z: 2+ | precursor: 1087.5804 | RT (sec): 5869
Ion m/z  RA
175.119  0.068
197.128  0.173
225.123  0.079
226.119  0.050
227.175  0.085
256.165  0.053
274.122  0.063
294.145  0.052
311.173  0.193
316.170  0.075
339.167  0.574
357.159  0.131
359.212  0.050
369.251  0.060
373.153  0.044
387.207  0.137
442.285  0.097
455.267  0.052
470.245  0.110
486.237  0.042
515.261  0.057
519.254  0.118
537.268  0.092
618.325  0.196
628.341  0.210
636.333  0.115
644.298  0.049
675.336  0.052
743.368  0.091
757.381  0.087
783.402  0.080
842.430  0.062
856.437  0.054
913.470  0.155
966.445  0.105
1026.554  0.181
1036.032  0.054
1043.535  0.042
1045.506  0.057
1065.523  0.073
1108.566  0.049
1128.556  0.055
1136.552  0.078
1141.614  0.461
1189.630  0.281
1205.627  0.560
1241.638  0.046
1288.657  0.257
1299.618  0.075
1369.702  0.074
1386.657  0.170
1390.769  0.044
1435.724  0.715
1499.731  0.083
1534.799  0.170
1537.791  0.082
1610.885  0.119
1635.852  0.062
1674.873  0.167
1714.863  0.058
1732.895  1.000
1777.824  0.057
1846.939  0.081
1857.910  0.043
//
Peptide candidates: {"ILMAAPGMAIPPFIM[Oxidation]NTLEK": 0.90}
Modified residues: oxidation on M15
Molecular formula: C99H164N22O26S3
Intensity explained: 10%
Bond coverage: 5 of 19
Neutral mass: 2173.146 Da
Residues whose order the peaks leave open: M3-A5, P6-A9, P12-K20
What each peak is:
1205.627: y10
1674.873: y15
227.175: b2
856.437: b9
1108.566: y9

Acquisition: Material from Homo sapiens was analysed. Sample details: material: cells; extract: anti-Flag immunoprecipitation. The digest was prepared with trypsin. Fragmentation by HCD; spectra measured on Q Exactive HF.